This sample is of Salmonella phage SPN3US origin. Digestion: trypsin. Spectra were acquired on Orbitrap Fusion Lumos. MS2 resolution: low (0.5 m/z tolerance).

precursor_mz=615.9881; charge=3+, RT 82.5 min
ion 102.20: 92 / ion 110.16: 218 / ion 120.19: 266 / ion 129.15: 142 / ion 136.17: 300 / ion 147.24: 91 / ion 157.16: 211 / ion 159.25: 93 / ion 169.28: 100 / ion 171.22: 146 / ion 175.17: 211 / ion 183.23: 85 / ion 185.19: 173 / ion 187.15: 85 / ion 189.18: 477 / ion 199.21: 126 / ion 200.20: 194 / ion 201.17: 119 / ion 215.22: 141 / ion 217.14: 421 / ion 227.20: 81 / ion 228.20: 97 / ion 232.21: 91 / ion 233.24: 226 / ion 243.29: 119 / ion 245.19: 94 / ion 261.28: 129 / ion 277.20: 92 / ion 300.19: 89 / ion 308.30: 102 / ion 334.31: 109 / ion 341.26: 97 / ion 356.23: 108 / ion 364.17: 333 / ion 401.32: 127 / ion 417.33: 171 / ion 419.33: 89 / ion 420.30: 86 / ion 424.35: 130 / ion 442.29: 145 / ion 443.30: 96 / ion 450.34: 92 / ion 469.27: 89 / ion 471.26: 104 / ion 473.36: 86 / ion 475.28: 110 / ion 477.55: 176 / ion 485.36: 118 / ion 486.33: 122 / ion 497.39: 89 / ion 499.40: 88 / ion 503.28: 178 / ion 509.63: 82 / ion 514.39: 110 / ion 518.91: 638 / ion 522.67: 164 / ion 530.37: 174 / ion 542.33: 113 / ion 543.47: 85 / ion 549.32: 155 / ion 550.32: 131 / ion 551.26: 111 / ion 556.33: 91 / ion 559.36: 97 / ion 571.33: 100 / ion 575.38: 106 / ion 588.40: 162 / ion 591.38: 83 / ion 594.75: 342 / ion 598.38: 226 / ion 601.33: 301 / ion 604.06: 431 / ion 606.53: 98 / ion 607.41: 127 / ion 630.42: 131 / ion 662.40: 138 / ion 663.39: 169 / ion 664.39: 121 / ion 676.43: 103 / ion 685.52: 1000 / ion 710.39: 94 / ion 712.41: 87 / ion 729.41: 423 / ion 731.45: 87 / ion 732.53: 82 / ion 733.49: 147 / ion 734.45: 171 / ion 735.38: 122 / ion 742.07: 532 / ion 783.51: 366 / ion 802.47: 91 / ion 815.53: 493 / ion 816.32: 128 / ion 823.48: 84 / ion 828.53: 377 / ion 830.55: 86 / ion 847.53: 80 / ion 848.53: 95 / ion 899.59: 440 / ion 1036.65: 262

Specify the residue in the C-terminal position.
Arginine, R.

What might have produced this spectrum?
- SEM[+15.9949]IYGIHAVQALLER	almost certain, 99%

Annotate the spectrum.
175.17 is y1, 417.33 is y3, 530.37 is y4, 601.33 is y5, 729.41 is y6, 828.53 is y7, 899.59 is y8, 450.34 is y8^2+, 1036.65 is y9, 518.91 is y9^2+, 575.38 is y10^2+, 604.06 is y11^2+, 685.52 is y12^2+, 742.07 is y13^2+, 815.53 is y14^2+, 217.14 is b2, 364.17 is b3, 559.36 is b10^2+, 157.16 is y1-18, 712.41 is y6-17, 189.18 is a2, 110.16 is H immonium, 136.17 is Y immonium

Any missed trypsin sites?
No site was missed.

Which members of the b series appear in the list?
b2, b3 and b10.

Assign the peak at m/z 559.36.
What appears at m/z 559.36 is b10^2+, namely the first 10 residues (SEMIYGIHAV), charge 2+.

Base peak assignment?
m/z: 685.52 | Ion: y12^2+ | Description: the last 12 residues (YGIHAVQALLER), charge 2+